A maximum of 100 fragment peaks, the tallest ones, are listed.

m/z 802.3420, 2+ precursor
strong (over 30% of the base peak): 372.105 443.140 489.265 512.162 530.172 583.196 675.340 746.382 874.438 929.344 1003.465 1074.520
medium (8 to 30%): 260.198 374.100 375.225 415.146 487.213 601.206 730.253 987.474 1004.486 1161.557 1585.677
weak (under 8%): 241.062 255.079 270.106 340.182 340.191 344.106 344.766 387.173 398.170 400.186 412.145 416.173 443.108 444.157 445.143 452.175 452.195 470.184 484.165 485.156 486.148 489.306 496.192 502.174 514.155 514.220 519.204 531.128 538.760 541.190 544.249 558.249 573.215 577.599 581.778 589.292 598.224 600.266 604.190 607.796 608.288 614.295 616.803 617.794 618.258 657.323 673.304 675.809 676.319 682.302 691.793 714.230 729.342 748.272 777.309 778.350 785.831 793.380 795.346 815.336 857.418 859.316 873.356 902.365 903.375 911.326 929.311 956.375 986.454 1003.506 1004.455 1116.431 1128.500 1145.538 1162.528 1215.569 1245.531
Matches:
1) C[Pyro-carbamidomethyl]PMASAEQAWNDLK | likely, 70%
Neutral mass: 1602.669 Da
Annotated peaks:
y_2	260.198
y_3	375.225
y_4	489.265
y_5	675.340
y_6	746.382
y_7	874.438
y_8	1003.465
y_9	1074.520
y_10	1161.557
y_11^2	616.803
b_2	241.062
b_3	372.105
b_4	443.140
b_5	530.172
b_6	601.206
b_7	730.253
b_9	929.344
y_5-H2O	657.323
y_7-NH3	857.418
y_8-NH3	986.454
y_11-NH3	1215.569
y_11-H2O^2	607.796
y_11-NH3^2	608.288
y_12-H2O^2	673.304
b_5-H2O	512.162
b_6-H2O	583.196
b_9-H2O	911.326
a_3	344.106
a_4	415.146
a_5	502.174
a_6	573.215
SAEQ internal	416.173

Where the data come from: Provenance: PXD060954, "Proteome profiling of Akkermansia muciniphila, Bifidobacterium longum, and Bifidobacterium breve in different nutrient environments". The biological material was derived from Akkermansia muciniphila ATCC BAA-835. The study asks how glycans shape growth and protein expression of Akkermansia muciniphila, Bifidobacterium breve and Bifidobacterium longum in monoculture and pairwise co-culture. Cultures were grown anaerobically for 24 h in BHI base medium alone or with glucose + N-acetylglucosamine, mucin or arabinoxylan, with three biological replicates each, and analysed by label-free proteomics. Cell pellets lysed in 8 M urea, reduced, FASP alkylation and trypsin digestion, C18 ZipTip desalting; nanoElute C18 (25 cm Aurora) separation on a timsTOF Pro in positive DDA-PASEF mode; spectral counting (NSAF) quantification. Conditions of this sample: strain: ATCC BAA-835; treatment: monoculture; medium: BHI base medium; material: cell pellet; time: 24 h. Proteins were proteolysed with trypsin. Instrument | timsTOF Pro.